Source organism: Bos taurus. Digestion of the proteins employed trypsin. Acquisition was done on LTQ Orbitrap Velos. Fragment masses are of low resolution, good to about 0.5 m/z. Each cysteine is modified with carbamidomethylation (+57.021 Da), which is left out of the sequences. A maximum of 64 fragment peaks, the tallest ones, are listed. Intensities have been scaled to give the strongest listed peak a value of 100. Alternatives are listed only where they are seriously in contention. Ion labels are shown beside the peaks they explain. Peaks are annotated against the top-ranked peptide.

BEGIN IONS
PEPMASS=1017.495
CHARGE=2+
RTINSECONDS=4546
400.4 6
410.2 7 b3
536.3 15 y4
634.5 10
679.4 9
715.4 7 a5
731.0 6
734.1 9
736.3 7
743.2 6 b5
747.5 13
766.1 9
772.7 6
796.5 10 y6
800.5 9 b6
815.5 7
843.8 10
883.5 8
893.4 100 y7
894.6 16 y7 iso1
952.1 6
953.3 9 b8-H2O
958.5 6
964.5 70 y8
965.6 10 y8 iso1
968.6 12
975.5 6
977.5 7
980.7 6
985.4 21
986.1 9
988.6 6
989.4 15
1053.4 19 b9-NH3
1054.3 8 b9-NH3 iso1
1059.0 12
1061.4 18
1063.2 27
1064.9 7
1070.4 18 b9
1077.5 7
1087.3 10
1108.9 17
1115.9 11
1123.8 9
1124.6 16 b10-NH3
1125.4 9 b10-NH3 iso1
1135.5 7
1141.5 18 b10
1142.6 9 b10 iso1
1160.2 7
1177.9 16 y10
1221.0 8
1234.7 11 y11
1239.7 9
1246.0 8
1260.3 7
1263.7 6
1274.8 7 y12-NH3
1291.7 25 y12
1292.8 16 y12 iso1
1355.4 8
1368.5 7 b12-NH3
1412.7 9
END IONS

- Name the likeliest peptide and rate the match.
  FFDM[Oxidation]WGGNVAPFIEFLK
Confidence: fairly high

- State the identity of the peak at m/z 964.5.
  Peak m/z 964.5 -> y8: the last 8 residues (APFIEFLK), charge 1+.

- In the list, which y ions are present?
  y4, y6, y7, y8, y10, y11 and y12.

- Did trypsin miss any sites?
  No, none.

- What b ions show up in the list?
  b3, b5, b6, b9 and b10.